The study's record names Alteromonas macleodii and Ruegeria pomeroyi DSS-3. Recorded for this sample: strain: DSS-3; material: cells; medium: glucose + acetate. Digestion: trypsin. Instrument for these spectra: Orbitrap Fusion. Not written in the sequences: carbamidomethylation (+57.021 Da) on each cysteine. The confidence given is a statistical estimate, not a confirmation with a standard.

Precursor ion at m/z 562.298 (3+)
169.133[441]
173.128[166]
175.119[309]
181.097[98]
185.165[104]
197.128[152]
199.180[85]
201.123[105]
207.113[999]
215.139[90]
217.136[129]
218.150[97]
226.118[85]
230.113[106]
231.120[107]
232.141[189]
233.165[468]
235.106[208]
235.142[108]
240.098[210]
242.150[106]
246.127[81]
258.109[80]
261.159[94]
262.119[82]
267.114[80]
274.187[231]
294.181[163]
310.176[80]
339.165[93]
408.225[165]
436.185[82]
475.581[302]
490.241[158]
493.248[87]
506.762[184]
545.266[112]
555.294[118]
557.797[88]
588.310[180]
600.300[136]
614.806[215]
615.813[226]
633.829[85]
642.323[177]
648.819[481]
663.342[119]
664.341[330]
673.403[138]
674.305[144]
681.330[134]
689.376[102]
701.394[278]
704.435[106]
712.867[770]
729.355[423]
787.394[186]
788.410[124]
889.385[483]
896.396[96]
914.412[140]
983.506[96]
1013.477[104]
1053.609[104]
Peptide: LFPVDRYEQAYRK
Match confidence: 90%
Other candidates: -
Chemical formula: C78H117N21O21; Theoretical neutral mass: 1683.8733 Da; Protein match: Uncharacterized protein (SPO3372, Q5LN40); Residues: 151-163; Measured neutral mass: 1683.872 Da; Order not shown by the fragments: L1-F2, D5-K13
Fragment ions:
mz,ion
233.17,a2
261.16,b2
475.58,y11 3+
614.81,y9 2+
664.34,y10 2+
712.87,y11 2+
Probably mixed in: AYCSSFNFK [z=2] - b2 235.11, y2 294.18, y3 408.23, y4 555.29, y5 642.32, y6 729.36, y7 889.39